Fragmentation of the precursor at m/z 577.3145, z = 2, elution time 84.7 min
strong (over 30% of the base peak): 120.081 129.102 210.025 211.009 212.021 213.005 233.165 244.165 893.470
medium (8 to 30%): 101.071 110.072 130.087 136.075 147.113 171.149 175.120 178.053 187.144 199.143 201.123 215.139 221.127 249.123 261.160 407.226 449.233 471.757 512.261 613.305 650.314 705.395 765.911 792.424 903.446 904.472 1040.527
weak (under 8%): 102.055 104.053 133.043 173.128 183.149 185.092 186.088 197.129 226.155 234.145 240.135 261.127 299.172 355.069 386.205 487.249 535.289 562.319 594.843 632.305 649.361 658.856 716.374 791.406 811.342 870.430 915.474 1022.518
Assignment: LFTSGLQYPK (confidence 99%)
Mods: none
Molecular formula: C55H84N12O15
Monoisotopic mass: 1152.6179 Da
Precursor error: -3.0 ppm
Protein match: Glutathione S-transferase 3, mitochondrial (DPMN_100136, A0A9D4LF80)
Protein positions: 79-88
Neutral mass: 1152.614 Da
Specificity: one end was not made by the enzyme
Order taken from the database: G5-L6
Fragment matches: 101.07 = imm. Q; 120.08 = imm. F; 129.10 = y1-H2O; 130.09 = y1-NH3; 136.08 = imm. Y; 147.11 = y1; 226.16 = y2-H2O; 233.17 = a2; 244.17 = y2; 261.16 = b2; 299.17 = GLQ internal; 386.21 = SGLQ internal; 407.23 = y3; 449.23 = b4; 512.26 = y9-NH3 2+; 535.29 = y4; 705.40 = y6; 792.42 = y7; 893.47 = y8; 1022.52 = y9-H2O; 1040.53 = y9

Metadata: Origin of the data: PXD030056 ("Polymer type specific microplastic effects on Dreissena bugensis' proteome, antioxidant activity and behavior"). The origin of the sample is Dreissena rostriformis bugensis. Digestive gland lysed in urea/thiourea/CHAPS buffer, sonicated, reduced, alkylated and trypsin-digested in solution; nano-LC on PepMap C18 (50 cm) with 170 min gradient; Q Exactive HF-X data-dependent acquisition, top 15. Sample conditions: material: digestive gland. Proteolysis: trypsin. The instrument used was Q Exactive HF-X.